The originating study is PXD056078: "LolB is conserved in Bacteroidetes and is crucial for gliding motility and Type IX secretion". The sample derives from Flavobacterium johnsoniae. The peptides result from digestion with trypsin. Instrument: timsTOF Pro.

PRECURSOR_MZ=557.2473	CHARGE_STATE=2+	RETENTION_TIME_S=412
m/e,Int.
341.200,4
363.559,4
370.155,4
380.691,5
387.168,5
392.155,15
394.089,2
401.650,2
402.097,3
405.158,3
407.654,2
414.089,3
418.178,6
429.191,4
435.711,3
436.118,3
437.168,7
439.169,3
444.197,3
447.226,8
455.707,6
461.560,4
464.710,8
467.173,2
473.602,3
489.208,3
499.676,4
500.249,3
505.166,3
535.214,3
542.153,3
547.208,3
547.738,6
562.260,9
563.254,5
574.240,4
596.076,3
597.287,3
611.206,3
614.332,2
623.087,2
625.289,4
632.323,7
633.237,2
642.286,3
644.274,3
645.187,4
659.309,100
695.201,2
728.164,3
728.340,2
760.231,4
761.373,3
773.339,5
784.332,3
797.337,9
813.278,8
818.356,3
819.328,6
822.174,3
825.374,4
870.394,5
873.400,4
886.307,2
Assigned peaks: y8 2+ at 435.711; b5-H2O at 437.168; y4 at 447.226; y9-NH3 2+ at 455.707; b6-NH3 at 535.214; y5 at 562.260; y6-NH3 at 642.286; y6 at 659.309; y7 at 773.339; y8 at 870.394
Potential peptides:
1) EGGPNPDANSR [99%]
PTMs: none; Bonds covered: 5 of 10; From protein: Probable transcriptional regulatory protein Fjoh_2560 (Fjoh_2560, A5FGS7); Position in protein: 36-46; Measured neutral mass: 1112.480 Da; Residues the ladder does not order: E1-G3, A8-R11